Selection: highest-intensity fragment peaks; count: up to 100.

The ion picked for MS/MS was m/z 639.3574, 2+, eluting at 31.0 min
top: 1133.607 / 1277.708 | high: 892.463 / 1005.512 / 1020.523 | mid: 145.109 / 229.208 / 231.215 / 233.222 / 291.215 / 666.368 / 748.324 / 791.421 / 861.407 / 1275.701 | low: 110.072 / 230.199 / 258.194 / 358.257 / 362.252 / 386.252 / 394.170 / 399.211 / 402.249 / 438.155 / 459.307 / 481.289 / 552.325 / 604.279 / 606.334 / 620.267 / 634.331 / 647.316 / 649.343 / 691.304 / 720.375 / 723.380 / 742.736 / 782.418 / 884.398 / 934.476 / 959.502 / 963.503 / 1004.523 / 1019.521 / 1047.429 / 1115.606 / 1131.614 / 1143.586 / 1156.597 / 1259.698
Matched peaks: 145.109 (intact tag) | 230.199 (a1+) | 258.194 (b1+) | 291.215 (y1+) | 358.257 (a3+) | 362.252 (y2+) | 386.252 (b3+) | 459.307 (y3+) | 606.334 (a5+) | 634.331 (b5+) | 892.463 (y7+) | 963.503 (y8+) | 1020.523 (y9+) | 1277.708 (prec+)
Likeliest peptide: [iTRAQ4plex]-IGAPENAPAK[iTRAQ4plex] with a sodium ion in place of a proton (+21.982 Da); the site is not settled (very likely)

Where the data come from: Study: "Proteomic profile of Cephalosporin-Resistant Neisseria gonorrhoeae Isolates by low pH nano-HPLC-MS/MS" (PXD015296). This sample is of Neisseria gonorrhoeae origin. Sample details: material: cells; medium: GC agar; time: 20 h growth; extract: whole-cell lysate, tryptic peptides; itraq channels: reference strain ATCC 49226 (114) and three cephalosporin-resistant clinical isolates (115, 116, 117). The peptides result from digestion with trypsin. Acquisition was done on Q Exactive.